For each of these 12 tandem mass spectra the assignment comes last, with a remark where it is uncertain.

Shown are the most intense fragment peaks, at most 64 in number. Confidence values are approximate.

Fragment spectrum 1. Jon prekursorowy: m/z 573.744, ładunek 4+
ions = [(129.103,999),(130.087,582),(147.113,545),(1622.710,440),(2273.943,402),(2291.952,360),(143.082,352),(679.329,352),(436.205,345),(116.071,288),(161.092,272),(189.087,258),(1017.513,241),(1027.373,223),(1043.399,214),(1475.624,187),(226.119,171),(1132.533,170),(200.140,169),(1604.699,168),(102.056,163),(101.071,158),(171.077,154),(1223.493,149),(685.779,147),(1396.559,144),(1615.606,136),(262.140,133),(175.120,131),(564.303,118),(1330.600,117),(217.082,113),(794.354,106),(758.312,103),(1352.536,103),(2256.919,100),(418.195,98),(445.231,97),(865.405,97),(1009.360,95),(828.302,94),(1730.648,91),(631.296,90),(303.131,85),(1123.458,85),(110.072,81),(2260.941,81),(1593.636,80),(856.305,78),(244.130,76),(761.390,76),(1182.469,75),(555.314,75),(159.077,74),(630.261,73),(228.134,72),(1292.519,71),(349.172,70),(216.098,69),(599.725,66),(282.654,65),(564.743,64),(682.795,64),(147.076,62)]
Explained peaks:
Q immonium 101.071
E immonium 102.056
y1-H2O 129.103
y1-NH3 130.087
y1 147.113
a2 161.092
b2-H2O 171.077
b2 189.087
y2-H2O 244.130
y2 262.140
y5++ 282.654
b3 303.131
y3 349.172
y4-H2O 418.195
y4 436.205
y5 564.303
y6 679.329
b13++ 685.779
y7 794.354
a8 828.302
b8 856.305
b13-H2O 1352.536
precursor 2291.952
Match: STNLDASENTGNKQDDKSSDK, carrying a calcium ion in place of two protons (+37.947 Da) at an undetermined site 90%
Taxon: Homo sapiens

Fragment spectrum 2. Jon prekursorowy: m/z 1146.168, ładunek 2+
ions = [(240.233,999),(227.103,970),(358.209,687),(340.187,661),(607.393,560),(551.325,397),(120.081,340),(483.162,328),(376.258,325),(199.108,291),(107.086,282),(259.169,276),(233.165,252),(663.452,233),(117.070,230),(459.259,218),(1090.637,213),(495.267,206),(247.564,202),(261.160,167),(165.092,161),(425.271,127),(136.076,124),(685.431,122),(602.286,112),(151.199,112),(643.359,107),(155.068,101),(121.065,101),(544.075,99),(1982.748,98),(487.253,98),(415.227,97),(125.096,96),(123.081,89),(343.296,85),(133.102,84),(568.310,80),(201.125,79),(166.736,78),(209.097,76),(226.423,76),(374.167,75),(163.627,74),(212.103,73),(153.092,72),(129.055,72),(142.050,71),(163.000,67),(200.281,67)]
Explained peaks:
F immonium 120.081
Y immonium 136.076
a2 233.165
b2 261.160
b3 358.209
y4 459.259
b4 487.253
Match: FIPELINFLLGILYIATPNK selected as M+2 25%

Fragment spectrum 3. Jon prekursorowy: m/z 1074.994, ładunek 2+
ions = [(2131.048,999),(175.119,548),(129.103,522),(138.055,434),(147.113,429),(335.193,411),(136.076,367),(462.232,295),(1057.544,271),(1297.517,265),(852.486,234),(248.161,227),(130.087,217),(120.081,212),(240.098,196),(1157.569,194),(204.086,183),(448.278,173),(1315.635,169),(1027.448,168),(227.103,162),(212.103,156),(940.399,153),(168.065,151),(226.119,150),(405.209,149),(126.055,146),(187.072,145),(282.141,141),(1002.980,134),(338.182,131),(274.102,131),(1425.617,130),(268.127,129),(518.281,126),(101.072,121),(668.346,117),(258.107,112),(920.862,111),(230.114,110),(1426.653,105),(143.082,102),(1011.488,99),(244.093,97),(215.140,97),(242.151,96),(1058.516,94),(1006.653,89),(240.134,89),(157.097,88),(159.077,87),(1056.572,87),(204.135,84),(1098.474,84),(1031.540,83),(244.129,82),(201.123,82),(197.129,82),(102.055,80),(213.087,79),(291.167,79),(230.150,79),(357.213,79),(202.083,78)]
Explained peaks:
E immonium 102.055
F immonium 120.081
y1-H2O 129.103
y1-NH3 130.087
b2 143.082
y1 147.113
b3-H2O 212.103
b3 230.114
y2-H2O 230.150
y2 248.161
int. SAD 274.102
y3 335.193
y4 448.278
y8 852.486
b14 1297.517
Match: AASADSTTEGTPADGFTVLSTK with a sodium ion in place of a proton (+21.982 Da); the site is not settled 40%

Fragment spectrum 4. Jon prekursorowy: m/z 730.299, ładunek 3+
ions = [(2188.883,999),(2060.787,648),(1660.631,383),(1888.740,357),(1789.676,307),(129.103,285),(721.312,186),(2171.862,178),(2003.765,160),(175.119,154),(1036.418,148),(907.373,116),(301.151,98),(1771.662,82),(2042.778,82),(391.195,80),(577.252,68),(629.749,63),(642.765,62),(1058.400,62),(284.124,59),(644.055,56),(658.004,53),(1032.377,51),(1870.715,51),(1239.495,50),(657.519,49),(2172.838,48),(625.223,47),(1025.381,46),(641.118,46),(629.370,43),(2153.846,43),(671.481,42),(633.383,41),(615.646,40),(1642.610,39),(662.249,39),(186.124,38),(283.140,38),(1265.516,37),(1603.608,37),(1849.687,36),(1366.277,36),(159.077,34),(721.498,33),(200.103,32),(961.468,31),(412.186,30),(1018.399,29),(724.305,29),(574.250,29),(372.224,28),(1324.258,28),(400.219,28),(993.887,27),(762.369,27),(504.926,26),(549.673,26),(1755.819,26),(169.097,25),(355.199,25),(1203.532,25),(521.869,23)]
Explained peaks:
b2-NH3 169.097
y1 175.119
b2 186.124
b3-H2O 283.140
b3-NH3 284.124
b3 301.151
a4 372.224
y3 391.195
b4 400.219
y5 577.252
y7 721.312
y9 907.373
y10 1058.400
y15 1603.608
y16-H2O 1642.610
y16 1660.631
y17-H2O 1771.662
y17 1789.676
y18-H2O 1870.715
y18 1888.740
y19 2003.765
y20-H2O 2042.778
y20 2060.787
precursor 2188.883
Match: KGDVEGSQSQDEGEGSGESER, carrying a sodium ion in place of a proton (+21.982 Da) at an undetermined site 90%
Taxon: Homo sapiens

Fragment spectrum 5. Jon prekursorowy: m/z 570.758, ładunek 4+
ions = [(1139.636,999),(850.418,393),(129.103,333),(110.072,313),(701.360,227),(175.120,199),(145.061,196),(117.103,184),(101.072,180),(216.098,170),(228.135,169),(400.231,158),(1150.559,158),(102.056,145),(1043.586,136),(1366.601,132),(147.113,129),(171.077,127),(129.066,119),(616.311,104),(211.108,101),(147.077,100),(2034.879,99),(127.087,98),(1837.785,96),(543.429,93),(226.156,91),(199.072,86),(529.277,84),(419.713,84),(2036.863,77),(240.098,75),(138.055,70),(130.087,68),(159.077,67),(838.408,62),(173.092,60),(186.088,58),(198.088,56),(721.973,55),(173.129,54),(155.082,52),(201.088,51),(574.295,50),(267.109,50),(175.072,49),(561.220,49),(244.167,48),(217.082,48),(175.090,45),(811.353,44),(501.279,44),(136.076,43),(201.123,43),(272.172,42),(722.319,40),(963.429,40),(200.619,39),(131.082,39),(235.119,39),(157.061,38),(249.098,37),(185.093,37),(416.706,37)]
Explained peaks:
Q immonium 101.072
E immonium 102.056
H immonium 110.072
y1 175.120
y4++ 200.619
b2-NH3 211.108
b2 228.135
y4 400.231
y8++ 419.713
y5 501.279
y7 701.360
y11 1150.559
y18 1837.785
b20 2034.879
Match: VQQSSESSTSSPSQHEATPGAR and a sodium ion in place of a proton (+21.982 Da), position not fixed by the fragments 40%

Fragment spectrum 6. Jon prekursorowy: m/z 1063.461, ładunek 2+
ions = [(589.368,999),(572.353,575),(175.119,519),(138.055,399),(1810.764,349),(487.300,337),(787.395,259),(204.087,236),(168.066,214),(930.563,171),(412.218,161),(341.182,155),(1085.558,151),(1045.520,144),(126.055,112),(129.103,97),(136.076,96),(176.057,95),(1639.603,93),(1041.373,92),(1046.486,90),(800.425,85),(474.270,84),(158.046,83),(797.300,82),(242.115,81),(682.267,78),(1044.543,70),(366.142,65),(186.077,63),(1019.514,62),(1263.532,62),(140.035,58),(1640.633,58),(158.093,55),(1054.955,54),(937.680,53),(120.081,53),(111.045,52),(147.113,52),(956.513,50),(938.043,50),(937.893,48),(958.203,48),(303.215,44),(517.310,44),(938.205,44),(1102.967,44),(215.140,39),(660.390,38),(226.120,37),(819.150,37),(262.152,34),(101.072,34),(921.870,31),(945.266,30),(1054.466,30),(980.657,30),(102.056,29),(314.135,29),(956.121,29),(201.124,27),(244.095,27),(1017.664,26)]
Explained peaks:
Q immonium 101.072
E immonium 102.056
y1-NH3 158.093
y1 175.119
b2 201.124
int. PTD 314.135
y4 487.300
b7 682.267
b8 797.300
y7 800.425
y9 956.513
b10 1041.373
precursor-H2O++ 1054.466
precursor-NH3++ 1054.955
y10 1085.558
b16 1639.603
y17 1810.764
Match: SIDGTADDEDEGVPTDQAIR + a sodium ion in place of a proton (+21.982 Da) (site open) 40%

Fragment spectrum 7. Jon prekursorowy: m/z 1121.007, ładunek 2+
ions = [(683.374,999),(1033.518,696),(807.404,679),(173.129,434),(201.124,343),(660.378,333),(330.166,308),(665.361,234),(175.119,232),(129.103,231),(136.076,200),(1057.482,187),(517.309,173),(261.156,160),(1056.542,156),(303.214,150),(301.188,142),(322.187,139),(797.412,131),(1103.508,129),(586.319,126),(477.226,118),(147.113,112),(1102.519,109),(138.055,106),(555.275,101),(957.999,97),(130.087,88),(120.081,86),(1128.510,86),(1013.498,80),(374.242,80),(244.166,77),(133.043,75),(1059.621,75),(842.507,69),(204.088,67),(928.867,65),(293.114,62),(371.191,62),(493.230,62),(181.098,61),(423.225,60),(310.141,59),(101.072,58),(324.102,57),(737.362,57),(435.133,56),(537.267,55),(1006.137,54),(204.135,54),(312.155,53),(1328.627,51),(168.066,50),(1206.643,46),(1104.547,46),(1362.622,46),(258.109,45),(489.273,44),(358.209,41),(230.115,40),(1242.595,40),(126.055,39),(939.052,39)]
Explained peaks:
y1-H2O 129.103
y1-NH3 130.087
Y immonium 136.076
y1 147.113
a2 173.129
b2 201.124
y2 261.156
int. PPD 310.141
b3-H2O 312.155
b3 330.166
y3 374.242
int. PPDL 423.225
y4 489.273
b4 493.230
int. PPDLN 537.267
y5 586.319
y6-H2O 665.361
y6 683.374
y7 797.412
y9 1013.498
y10 1128.510
y12 1328.627
Match: SLEYC[+58.0055]STASIDSENPPDLNK 90%
Taxon: Homo sapiens

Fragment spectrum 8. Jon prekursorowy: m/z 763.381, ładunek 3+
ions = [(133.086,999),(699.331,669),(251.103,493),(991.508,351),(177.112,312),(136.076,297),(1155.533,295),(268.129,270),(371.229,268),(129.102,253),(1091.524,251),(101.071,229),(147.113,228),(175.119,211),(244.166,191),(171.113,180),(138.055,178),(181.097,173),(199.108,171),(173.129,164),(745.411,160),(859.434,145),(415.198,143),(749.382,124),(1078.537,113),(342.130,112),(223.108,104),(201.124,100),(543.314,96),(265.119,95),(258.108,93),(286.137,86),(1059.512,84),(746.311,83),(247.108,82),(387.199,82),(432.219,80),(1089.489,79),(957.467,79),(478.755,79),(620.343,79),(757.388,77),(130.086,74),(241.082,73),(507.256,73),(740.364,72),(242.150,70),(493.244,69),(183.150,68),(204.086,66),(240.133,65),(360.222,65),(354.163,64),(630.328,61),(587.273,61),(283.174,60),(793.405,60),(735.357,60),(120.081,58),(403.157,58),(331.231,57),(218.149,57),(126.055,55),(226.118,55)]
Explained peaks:
y1-H2O 129.102
y1-NH3 130.086
Y immonium 136.076
y1 147.113
a2 223.108
y2 244.166
b2 251.103
y5 543.314
y7 793.405
y9 991.508
y10 1078.537
Match: YSPTSPKYSPTSPTYSPTTPK selected as M+1 90%
Taxon: Homo sapiens; Residues the ladder does not order: Y1-S2, P3-T11, P13-T14, Y15-S16, P17-T19

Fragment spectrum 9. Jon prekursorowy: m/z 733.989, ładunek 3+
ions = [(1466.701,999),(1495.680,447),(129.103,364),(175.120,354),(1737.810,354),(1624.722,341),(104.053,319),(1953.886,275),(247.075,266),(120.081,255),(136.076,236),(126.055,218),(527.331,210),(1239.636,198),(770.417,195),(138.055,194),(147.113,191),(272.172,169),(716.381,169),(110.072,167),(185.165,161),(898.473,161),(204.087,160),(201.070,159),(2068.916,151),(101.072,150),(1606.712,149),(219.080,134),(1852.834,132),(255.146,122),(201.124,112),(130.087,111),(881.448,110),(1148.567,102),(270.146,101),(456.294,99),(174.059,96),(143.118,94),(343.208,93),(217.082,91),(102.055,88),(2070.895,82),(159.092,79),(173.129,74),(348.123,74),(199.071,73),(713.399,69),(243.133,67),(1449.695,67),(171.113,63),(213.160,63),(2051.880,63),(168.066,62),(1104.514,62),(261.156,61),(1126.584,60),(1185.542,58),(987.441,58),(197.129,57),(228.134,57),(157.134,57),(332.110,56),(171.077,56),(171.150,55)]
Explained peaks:
Q immonium 101.072
E immonium 102.055
M immonium 104.053
y1 175.120
int. DT-H2O 199.071
int. DT 217.082
a2 219.080
int. LE 243.133
b2 247.075
y2-NH3 255.146
y2 272.172
int. DTD 332.110
y3 343.208
b3 348.123
y4 456.294
y5 527.331
y7 713.399
y8 770.417
y9-NH3 881.448
y9 898.473
y11 1148.567
y14 1495.680
y15-H2O 1606.712
y15 1624.722
y16 1737.810
y17 1852.834
y18 1953.886
y19-NH3 2051.880
y19 2068.916
Match: MDTDLETMDLDQGGEALAPR, carrying a sodium ion in place of a proton (+21.982 Da) at an undetermined site 90%
Taxon: Homo sapiens

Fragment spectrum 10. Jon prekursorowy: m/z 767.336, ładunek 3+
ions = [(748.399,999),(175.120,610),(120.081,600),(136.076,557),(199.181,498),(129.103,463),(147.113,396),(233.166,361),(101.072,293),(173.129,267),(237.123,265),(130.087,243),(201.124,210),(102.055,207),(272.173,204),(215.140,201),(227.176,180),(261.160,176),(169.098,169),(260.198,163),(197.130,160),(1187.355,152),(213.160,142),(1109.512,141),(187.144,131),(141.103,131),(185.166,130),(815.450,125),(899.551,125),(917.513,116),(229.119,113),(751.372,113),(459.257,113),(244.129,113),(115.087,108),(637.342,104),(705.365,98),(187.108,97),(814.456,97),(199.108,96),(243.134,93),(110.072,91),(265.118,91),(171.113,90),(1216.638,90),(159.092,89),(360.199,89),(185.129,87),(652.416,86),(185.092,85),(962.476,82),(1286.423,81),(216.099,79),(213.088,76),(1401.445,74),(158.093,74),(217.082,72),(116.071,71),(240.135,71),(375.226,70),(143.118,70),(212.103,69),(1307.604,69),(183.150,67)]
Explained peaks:
E immonium 102.055
y1-H2O 129.103
y1-NH3 130.087
y1 147.113
y4-NH3++ 201.124
y2 260.198
y9 899.551
b10 1187.355
b11 1286.423
b12 1401.445
Match: DSETVDEDEEVDPALTVGTIK and a calcium ion in place of two protons (+37.947 Da), position not fixed by the fragments 40%

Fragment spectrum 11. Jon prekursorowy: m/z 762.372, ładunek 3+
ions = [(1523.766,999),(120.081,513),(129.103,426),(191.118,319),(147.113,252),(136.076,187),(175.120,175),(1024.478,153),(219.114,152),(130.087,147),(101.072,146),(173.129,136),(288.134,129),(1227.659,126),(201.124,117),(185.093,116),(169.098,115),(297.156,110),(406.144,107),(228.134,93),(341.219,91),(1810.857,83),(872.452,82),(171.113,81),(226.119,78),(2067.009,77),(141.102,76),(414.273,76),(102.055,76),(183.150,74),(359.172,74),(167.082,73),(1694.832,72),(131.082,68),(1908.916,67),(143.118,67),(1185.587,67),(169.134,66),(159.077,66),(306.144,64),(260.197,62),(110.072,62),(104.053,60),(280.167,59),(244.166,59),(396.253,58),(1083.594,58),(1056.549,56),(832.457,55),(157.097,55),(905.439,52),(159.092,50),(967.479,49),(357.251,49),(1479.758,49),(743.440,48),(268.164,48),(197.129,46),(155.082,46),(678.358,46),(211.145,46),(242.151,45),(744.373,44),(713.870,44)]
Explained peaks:
Q immonium 101.072
F immonium 120.081
y1-H2O 129.103
y1-NH3 130.087
y1 147.113
a2 191.118
b2 219.114
int. LGA 242.151
y2 260.197
b3-H2O 288.134
b3 306.144
b4-H2O 359.172
y18++ 905.439
y17 1694.832
y19 1908.916
y21 2067.009
Match: AFSAVDTDGNGTINAQELGAALK + a sodium ion in place of a proton (+21.982 Da) (site open) 40%

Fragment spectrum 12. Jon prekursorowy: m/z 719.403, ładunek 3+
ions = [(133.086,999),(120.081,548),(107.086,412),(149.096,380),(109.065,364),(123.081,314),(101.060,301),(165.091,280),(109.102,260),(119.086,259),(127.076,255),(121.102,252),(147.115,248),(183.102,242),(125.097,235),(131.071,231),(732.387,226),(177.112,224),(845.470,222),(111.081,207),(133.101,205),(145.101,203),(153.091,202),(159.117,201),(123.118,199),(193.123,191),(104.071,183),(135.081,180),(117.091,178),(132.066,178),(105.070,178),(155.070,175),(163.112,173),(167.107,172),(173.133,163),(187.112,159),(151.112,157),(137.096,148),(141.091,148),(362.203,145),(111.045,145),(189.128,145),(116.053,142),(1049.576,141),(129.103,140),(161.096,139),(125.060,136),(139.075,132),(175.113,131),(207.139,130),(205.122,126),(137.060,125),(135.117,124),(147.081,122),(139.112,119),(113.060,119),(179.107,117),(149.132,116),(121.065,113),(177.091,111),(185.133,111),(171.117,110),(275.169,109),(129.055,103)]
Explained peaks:
F immonium 120.081
y1-H2O 129.103
y1 147.115
y3 275.169
y4 362.203
y7 732.387
y8 845.470
b10 1049.576
Match: MLGILHDAVVFLIEQLSGAK selected as M+2 50%

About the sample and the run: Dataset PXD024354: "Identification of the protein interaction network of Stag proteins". This one is from Homo sapiens. The sample was digested using trypsin. These spectra were measured on Q Exactive. Multiply charged fragments may be listed at their singly charged m/z, since the data were charge-deconvoluted.